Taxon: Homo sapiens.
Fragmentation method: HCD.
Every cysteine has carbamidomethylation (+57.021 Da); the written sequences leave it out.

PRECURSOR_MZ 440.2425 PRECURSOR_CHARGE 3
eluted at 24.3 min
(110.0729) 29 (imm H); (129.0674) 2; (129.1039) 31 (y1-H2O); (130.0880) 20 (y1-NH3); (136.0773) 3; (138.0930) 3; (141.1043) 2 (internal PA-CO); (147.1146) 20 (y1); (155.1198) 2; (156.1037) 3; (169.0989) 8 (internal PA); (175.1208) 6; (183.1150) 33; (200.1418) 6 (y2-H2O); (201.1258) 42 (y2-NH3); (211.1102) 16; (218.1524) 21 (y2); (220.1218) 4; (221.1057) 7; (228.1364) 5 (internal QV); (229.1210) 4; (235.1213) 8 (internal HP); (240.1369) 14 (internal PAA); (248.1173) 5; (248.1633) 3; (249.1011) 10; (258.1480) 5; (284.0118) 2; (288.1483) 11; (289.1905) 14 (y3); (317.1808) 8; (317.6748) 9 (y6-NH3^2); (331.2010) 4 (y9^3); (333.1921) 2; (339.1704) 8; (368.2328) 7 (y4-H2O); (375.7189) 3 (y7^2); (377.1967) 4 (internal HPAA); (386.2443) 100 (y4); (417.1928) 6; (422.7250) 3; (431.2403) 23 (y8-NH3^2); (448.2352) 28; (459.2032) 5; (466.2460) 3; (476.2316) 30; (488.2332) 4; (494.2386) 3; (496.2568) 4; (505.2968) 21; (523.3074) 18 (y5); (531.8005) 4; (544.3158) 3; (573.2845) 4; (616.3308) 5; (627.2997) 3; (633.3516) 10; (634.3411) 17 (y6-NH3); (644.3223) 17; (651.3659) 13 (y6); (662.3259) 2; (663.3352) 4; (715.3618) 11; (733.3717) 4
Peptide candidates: {"[Acetyl]-REIQVQHPAAK": "highly likely, 90%"}
PTMs: acetylation on the N-terminus
Chemical formula: C57H95N19O17
Precursor mass error: -7.3 ppm
Bond coverage: 8 of 10
Source protein: T-complex protein 1 subunit gamma (CCT3, P49368)
Stretches of unproven order: R1-E2, I3-Q4